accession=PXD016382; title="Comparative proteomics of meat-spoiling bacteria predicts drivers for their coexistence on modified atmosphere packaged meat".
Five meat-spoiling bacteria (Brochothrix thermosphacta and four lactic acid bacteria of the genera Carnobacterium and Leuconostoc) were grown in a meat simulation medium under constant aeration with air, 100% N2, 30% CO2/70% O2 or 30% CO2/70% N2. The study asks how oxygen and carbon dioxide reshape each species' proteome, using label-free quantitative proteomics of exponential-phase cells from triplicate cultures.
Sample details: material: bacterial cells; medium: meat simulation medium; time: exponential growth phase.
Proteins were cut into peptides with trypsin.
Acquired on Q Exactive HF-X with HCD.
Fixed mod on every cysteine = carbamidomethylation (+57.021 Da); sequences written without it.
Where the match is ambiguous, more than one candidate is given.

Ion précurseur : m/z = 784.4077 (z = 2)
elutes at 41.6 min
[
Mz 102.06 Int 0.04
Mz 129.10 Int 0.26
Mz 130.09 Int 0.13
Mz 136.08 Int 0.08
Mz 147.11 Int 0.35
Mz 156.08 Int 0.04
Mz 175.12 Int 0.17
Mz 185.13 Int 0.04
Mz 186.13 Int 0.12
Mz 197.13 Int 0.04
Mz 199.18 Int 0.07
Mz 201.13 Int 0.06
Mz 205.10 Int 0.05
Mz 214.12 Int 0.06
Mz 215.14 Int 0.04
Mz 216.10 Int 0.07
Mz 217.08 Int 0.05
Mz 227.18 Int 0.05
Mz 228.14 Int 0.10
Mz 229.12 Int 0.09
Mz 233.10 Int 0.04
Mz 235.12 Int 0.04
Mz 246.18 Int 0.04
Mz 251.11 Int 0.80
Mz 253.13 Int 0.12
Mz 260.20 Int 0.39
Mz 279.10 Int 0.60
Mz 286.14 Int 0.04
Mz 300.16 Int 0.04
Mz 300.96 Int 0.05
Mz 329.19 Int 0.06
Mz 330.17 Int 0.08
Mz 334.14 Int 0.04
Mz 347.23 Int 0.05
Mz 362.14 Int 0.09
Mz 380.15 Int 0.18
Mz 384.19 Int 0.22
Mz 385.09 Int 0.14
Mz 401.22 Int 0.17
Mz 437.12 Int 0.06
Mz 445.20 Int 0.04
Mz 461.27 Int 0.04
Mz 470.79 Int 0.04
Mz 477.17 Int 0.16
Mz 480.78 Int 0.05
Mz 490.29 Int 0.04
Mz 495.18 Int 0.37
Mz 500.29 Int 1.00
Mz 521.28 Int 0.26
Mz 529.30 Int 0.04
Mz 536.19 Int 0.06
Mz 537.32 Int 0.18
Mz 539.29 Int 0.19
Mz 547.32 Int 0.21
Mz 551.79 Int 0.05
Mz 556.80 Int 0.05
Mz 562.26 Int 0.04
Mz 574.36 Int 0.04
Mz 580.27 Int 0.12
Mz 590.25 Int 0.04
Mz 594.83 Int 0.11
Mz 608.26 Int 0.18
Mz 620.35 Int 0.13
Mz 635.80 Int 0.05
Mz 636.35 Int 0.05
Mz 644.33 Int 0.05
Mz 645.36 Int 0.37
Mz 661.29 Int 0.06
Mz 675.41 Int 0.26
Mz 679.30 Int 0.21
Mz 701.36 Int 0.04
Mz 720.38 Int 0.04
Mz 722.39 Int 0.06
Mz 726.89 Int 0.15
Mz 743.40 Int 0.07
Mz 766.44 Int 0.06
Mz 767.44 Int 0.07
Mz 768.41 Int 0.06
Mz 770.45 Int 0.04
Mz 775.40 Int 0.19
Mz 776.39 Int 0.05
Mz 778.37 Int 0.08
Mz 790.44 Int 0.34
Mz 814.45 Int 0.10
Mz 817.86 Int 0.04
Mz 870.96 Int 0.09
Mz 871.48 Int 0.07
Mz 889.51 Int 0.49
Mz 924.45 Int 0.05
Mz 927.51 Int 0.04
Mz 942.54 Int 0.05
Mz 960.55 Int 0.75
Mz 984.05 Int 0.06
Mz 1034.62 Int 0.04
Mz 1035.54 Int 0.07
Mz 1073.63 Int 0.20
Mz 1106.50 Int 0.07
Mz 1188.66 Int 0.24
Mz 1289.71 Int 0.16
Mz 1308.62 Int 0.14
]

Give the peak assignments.
147.11 = y1+ +K, 260.20 = y2+ +I, 490.29 = y4+ +TE, 547.32 = y5+ +G, 675.41 = y6+ +K, 790.44 = y7+ +D, 889.51 = y8+ +V, 960.55 = y9+ +A, 480.78 = y9++, 1073.63 = y10+ +L, 537.32 = y10++, 1188.66 = y11+ +D, 594.83 = y11++, 1289.71 = y12+ +T, 645.36 = y12++, 726.89 = y13++ +Y, 279.10 = b2+ +DY, 380.15 = b3+ +T, 495.18 = b4+ +D, 608.26 = b5+ +L, 679.30 = b6+ +A, 778.37 = b7+ +V, 1308.62 = b12+, 129.10 = y1-H2O+, 130.09 = y1-NH3+, 529.30 = y5-H2O+, 942.54 = y9-H2O+, 636.35 = y12-H2O++, 362.14 = b3-H2O+, 477.17 = b4-H2O+, 590.25 = b5-H2O+, 661.29 = b6-H2O+, 251.11 = a2+, 580.27 = a5+, 775.40 = p-H2O++, 185.13 = int. LA, 186.13 = int. KG, 201.13 = int. DL-CO, 217.08 = int. TD, 229.12 = int. DL, 286.14 = int. AVD, 300.16 = int. DLA, 330.17 = int. TDL, 102.06 = imm. E, 136.08 = imm. Y

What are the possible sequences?
DYTDLAVDKGTEIK
Probability correct: 99%

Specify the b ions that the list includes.
b2, b3, b4, b5, b6, b7 and b12.